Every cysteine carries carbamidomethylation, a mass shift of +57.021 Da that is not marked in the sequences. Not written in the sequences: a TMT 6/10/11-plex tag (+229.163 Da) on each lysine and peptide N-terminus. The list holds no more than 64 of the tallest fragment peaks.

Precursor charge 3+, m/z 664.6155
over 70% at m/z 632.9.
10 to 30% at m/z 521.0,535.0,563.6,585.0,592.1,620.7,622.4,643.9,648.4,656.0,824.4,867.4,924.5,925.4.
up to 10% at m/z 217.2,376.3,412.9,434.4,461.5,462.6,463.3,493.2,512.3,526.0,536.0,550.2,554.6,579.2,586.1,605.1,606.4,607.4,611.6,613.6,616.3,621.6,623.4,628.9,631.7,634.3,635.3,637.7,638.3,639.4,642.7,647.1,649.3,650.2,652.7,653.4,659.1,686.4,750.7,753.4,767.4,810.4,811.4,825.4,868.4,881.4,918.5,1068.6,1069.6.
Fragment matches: [(434.4, "y_8^2"), (461.5, "b_7^2"), (493.2, "y_4"), (526.0, "b_8-18^2"), (535.0, "b_8^2"), (563.6, "b_9^2"), (585.0, "y_11^2"), (592.1, "b_10^2"), (620.7, "b_11^2"), (622.4, "y_5"), (623.4, "y_5 iso1"), (638.3, "b_4"), (753.4, "y_6"), (767.4, "b_5"), (810.4, "y_7"), (824.4, "b_6"), (825.4, "b_6 iso1"), (867.4, "y_8"), (924.5, "y_9"), (1068.6, "b_8")]
Rank 1: MGGM(+31.99)EGPFGGGMENM(+15.99)GR (prob. 0.55); alternatively M(+31.99)GGMEGPFGGGMENM(+15.99)GR (prob. 0.30)
These differ only in where the modification sits.
Protein match: Heterogeneous nuclear ribonucleoprotein M (HNRNPM, P52272) | Position in protein: 346-362 | Protein's organism: Homo sapiens | Neutral mass: 1990.825 Da

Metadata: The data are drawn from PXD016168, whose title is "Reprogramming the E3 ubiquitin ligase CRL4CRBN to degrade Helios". Taxonomy: Homo sapiens. Sample conditions: run type: fraction series; strain: Jurkat; material: cells; health: T-cell acute lymphoblastic leukemia cell line; time: 4 hours; tmt channels: vehicle (DMSO) x3, ALV1 1 µM, ALV2 1 µM; fraction: 12. Protein digestion was performed with trypsin. Instrument: Orbitrap Fusion Lumos, CID. Fragment masses are of low resolution, good to about 0.5 m/z.